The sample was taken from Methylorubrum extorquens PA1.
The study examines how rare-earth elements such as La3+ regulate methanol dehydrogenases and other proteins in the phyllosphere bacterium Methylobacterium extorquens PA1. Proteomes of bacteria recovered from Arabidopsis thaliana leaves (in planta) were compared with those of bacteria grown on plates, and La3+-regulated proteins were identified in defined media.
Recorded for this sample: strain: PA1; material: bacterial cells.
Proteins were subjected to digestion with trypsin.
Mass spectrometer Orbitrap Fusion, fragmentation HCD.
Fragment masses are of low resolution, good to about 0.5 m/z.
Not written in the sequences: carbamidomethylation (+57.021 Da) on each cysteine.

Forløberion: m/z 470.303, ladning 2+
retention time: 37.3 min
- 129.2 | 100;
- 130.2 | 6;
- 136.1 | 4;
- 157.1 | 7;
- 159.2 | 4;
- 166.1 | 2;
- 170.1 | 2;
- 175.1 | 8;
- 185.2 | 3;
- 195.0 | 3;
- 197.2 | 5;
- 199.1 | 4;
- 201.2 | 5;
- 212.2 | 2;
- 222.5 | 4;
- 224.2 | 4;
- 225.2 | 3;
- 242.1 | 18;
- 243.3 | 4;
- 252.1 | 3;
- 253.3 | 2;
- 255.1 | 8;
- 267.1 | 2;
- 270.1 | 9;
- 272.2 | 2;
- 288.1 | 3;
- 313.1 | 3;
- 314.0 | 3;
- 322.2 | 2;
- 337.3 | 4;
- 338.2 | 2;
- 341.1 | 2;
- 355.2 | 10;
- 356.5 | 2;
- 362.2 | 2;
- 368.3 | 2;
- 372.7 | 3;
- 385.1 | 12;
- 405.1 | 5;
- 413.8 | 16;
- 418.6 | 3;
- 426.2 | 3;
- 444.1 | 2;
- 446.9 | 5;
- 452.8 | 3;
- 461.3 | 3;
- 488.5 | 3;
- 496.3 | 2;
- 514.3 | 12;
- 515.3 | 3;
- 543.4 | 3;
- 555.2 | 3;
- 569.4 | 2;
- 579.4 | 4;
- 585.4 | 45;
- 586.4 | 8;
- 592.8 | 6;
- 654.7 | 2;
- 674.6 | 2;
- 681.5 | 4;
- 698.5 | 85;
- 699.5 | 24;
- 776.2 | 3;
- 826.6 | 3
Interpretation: LKLAELPR, probability 0.99
PTMs: none
Elemental formula: C43H78N12O11
Share of listed intensity explained: 53%
Cleavages seen: 7 of 7
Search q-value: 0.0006
Protein's organism: Methylorubrum extorquens
Order not shown by the fragments: none
Annotation: 157.1 [y1-H2O+], 175.1 [y1+], 224.2 [b2-H2O+], 242.1 [b2+], 255.1 [y2-NH3+], 272.2 [y2+], 337.3 [b3-H2O+], 355.2 [b3+], 385.1 [y3+], 413.8 [y7++], 426.2 [b4+], 496.3 [y4-H2O+], 514.3 [y4+], 515.3 [y4+ isotope], 585.4 [y5+], 586.4 [y5+ isotope], 698.5 [y6+], 699.5 [y6+ isotope], 826.6 [y7+]